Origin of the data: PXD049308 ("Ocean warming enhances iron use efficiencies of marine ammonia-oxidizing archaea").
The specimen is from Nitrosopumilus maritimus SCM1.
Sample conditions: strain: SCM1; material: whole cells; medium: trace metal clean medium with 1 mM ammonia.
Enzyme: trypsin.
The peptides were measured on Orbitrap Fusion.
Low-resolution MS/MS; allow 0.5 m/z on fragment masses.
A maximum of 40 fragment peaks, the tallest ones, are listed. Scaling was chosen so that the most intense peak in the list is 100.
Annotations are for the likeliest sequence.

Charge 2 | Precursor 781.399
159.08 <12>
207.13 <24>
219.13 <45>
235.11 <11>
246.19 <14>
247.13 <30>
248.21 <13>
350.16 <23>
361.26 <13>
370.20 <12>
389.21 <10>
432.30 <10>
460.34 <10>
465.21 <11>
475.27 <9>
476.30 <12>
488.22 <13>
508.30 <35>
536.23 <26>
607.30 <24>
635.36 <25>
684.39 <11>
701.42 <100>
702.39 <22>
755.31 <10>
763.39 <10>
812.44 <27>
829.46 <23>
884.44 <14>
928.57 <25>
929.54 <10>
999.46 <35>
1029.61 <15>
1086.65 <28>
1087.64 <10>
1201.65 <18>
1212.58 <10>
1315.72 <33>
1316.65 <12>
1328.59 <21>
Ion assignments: y6 701.42, a2 219.13, y12 1315.72, b2 247.13, y10 1086.65, y7-NH3 812.44, y8 928.57, y7 829.46, y6 M+1 702.39, y11 1201.65, y9 1029.61, y2 248.21, b3 or y3 361.26, b4 476.30, y12 M+1 1316.65, y6-NH3 684.39, y8 M+1 929.54, y4 475.27
Proposed sequence: FVNDGTVQPENLTK (near certain)
Modified residues: none | Chemical formula: C68H108N18O24 | Theoretical neutral mass: 1560.7784 Da | Intensity explained: 55% | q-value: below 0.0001 | Protein: Leucine--tRNA ligase (leuS, A9A564) | Species: Nitrosopumilus maritimus | Measured neutral mass: 1560.783 Da | Order taken from the database: F1-V2, P9-E10, N11-L12, T13-K14